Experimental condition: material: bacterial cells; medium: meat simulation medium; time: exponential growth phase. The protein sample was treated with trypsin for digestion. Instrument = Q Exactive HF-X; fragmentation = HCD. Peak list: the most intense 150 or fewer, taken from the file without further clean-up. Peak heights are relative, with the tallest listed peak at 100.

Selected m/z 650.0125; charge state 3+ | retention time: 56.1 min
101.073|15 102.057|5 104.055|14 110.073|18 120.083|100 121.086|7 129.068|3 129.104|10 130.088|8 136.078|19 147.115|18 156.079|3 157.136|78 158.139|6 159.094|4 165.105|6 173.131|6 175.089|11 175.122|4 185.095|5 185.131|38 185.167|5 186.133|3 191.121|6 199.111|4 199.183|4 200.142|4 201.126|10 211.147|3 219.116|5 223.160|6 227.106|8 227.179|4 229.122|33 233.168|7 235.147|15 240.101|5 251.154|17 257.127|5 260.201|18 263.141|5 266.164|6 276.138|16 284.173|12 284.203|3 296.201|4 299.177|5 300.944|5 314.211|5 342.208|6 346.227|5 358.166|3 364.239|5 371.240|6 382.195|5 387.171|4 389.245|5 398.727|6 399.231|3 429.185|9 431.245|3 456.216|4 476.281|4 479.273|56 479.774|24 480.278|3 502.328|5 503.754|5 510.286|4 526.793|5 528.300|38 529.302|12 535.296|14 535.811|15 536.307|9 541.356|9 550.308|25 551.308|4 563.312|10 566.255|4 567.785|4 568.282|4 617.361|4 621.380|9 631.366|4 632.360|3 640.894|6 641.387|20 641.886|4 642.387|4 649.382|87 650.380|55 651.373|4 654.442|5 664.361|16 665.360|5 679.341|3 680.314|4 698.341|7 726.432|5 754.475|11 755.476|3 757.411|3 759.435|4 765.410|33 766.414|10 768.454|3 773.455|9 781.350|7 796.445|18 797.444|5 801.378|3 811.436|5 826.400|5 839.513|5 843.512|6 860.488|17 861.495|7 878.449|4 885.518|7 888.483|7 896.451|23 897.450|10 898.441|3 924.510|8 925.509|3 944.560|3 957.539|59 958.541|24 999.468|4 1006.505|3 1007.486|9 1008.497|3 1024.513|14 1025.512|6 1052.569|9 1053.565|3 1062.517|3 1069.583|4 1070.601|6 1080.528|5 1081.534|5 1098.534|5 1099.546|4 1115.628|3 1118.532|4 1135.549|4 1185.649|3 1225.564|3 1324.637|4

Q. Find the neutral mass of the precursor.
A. Applying (m/z − 1.00728) × 3 yields 1947.016 Da.

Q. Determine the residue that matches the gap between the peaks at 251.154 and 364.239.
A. The step is 113.085; leucine or isoleucine (L/I) has residue mass 113.084 and matches it.

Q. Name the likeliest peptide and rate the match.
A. HLLGEVFQQMTTSSELK (0.99)

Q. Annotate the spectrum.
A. 147.12 y_1, 260.20 y_2, 389.25 y_3, 476.28 y_4, 563.31 y_5, 664.36 y_6, 765.41 y_7, 896.45 y_8, 1024.51 y_9, 251.15 b_2, 364.24 b_3, 550.31 b_5, 796.45 b_7, 398.73 b_7²⁺, 924.51 b_8, 1052.57 b_9, 526.79 b_9²⁺, 129.10 y_1-H2O, 130.09 y_1-NH3, 878.45 y_8-H2O, 1006.51 y_9-H2O, 1007.49 y_9-NH3, 503.75 y_9-H2O²⁺, 1135.55 y_10-NH3, 567.79 y_10-H2O²⁺, 568.28 y_10-NH3²⁺, 346.23 b_3-H2O, 631.37 b_6-H2O, 223.16 a_2, 768.45 a_7, 284.20 int LLG, 399.23 int LGEV, 101.07 immonium Q, 102.06 immonium E, 104.06 immonium M, 110.07 immonium H, 120.08 immonium F, 121.09 immonium F iso1, 551.31 b_5 iso1, 665.36 y_6 iso1, 766.41 y_7 iso1, 797.44 b_7 iso1, 897.45 y_8 iso1, 925.51 b_8 iso1, 1008.50 y_9-NH3 iso1, 1025.51 y_9 iso1, 1053.57 b_9 iso1

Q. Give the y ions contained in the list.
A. y1, y2, y3, y4, y5, y6, y7, y8 and y9.

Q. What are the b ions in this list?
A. b2, b3, b5, b7, b8 and b9.